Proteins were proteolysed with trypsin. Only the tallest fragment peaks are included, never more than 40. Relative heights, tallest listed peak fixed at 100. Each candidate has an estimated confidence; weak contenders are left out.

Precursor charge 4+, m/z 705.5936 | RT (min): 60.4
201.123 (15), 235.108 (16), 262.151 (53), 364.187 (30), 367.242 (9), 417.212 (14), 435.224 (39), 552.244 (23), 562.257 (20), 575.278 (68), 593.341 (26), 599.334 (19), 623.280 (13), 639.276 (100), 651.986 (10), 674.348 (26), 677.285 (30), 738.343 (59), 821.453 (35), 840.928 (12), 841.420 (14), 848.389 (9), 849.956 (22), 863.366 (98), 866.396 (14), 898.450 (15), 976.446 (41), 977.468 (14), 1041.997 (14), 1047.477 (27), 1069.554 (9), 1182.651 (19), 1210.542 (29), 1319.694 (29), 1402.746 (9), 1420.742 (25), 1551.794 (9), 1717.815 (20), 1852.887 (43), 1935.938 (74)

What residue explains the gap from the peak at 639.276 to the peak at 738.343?
Measured gap 99.067 versus residue mass 99.068: a match to valine (V).

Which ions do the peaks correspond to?
552.244 y4 | 639.276 y5 +S | 738.343 y6 +V | 866.396 y7 +Q | 367.242 b3 +RPL | 593.341 b5 +PE | 821.453 b7 +ID | 1069.554 b9 +FT | 1182.651 b10 +I | 1319.694 b11 +H | 1420.742 b12 +T | 1551.794 b13 +M | 840.928 b14++ +E | 898.450 b15++ +D | 1852.887 b16 +G | 977.468 b17++ +T | 651.986 b17+++ | 575.278 y5-CH4SO | 674.348 y6-CH4SO | 848.389 y7-H2O | 1402.746 b12-H2O | 1935.938 b17-H2O

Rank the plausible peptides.
RPLPEIDFTIHTMEDGTQVSTM[Oxidation]ER
Confidence: 90%
Lower-ranked matches: none in contention

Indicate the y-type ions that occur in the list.
y4, y5, y6 and y7.

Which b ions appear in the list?
b3, b5, b7, b9, b10, b11, b12, b13, b14, b15, b16 and b17.

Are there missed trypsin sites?
Zero.

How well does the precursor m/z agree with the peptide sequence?
Calculated m/z 705.5889 implies an error of +6.6 ppm.